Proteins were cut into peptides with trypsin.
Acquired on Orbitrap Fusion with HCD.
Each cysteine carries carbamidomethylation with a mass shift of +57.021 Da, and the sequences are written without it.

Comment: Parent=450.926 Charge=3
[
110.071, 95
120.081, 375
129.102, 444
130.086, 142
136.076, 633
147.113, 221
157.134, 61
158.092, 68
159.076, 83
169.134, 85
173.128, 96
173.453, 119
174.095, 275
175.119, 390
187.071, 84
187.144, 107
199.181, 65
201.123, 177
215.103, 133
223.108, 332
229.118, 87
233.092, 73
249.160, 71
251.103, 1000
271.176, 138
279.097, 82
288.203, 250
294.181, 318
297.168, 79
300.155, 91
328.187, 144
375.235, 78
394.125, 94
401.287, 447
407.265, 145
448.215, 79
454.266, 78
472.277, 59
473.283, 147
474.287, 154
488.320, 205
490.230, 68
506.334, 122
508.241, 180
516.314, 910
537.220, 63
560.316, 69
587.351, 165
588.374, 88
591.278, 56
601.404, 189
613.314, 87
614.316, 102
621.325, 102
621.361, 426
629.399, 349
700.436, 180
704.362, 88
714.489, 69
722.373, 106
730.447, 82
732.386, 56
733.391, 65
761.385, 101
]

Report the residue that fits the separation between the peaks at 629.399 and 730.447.
Gap 101.048: threonine (T), residue mass 101.048.

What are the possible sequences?
#1 SYKEITLDILR (prob. 99%)

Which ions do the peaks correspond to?
251.103  b2
516.314  y4
136.076  imm Y
401.287  y3
175.119  y1
629.399  y5
223.108  a2
288.203  y2
508.241  b4
201.123  int(LD-CO)
271.176  y2-NH3
722.373  b6
621.325  b5
704.362  b6-H2O
229.118  int(LD)
730.447  y6
233.092  b2-H2O
490.230  b4-H2O
158.092  y1-NH3
472.277  int(KEIT)

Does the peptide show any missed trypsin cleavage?
Uncut after K3; total 1.